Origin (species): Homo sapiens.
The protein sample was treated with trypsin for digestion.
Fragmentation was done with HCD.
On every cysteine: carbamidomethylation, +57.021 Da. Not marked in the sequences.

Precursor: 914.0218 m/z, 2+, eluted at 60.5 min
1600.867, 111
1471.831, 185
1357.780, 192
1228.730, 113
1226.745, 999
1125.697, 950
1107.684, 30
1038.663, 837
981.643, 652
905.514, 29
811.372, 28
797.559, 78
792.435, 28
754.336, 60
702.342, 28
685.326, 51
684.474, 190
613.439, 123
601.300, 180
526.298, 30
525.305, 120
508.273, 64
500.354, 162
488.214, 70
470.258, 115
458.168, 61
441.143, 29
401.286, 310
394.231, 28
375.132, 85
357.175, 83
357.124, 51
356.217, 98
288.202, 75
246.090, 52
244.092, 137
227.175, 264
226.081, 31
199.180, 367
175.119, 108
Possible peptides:
1. LIENMTSGPSLALVLLR (confident)
Chemical formula: C81H143N21O24S
Share of listed intensity explained: 92%
Protein match: Thioredoxin domain-containing protein 3 (NME8, Q8N427)
Location: 374-390
Measured neutral mass: 1826.029 Da
Fragment matches:
* 175.119 = y1
* 288.202 = y2
* 401.286 = y3
* 500.354 = y4
* 613.439 = y5
* 684.474 = y6
* 797.559 = y7
* 981.643 = y9
* 1038.663 = y10
* 1125.697 = y11
* 1226.745 = y12
* 1357.780 = y13
* 1471.831 = y14
* 1600.867 = y15
* 227.175 = b2
* 356.217 = b3
* 470.258 = b4
* 601.300 = b5
* 702.342 = b6
* 1107.684 = y11-H2O
* 685.326 = b6-NH3
* 199.180 = a2
* 905.514 = p-NH3++
* 226.081 = EN-H2O internal
* 244.092 = EN internal
* 246.090 = NM internal
* 357.124 = ENM-H2O internal
* 357.175 = IEN internal
* 375.132 = ENM internal
* 488.214 = IENM internal